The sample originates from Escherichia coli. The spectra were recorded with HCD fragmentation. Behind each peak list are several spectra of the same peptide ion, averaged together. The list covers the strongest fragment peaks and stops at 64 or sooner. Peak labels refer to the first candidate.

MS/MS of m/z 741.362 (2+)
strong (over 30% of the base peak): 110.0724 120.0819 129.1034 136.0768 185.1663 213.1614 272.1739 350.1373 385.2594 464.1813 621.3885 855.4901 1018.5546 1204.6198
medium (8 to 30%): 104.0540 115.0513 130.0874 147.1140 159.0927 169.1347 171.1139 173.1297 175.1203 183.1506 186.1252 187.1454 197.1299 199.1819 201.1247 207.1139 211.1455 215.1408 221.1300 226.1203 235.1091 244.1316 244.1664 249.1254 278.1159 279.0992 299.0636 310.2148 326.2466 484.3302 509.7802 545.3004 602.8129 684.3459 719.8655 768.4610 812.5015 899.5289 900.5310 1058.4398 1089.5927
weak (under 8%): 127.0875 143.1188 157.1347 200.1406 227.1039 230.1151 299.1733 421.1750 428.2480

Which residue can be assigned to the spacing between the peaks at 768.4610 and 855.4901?
Peak-to-peak difference 87.0291; matches serine (S), residue mass 87.0320.

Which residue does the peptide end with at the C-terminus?
Arginine, i.e. R.

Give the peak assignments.
175.1203: y1 +R, 272.1739: y2 +P, 385.2594: y3 +L, 484.3302: y4 +V, 621.3885: y5 +H, 768.4610: y6 +F, 855.4901: y7 +S, 428.2480: y7^2+, 1018.5546: y8 +Y, 509.7802: y8^2+, 1089.5927: y9 +A, 545.3004: y9^2+, 1204.6198: y10 +D, 602.8129: y10^2+, 684.3459: y11^2+ +Y, 115.0513: b1 +(+43.01)-A, 278.1159: b2 +Y, 464.1813: b4 +DA, 183.1506: internal LP-28, 185.1663: internal VL-28, 207.1139: internal AY-28, 211.1455: internal LP, 213.1614: internal VL, 235.1091: internal AY, 279.0992: internal YD, 310.2148: internal VLP, 350.1373: internal YDA, 110.0724: imm H, 120.0819: imm F, 136.0768: imm Y

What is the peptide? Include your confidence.
  (+43.01)-AYDAYSFHVLPR	0.99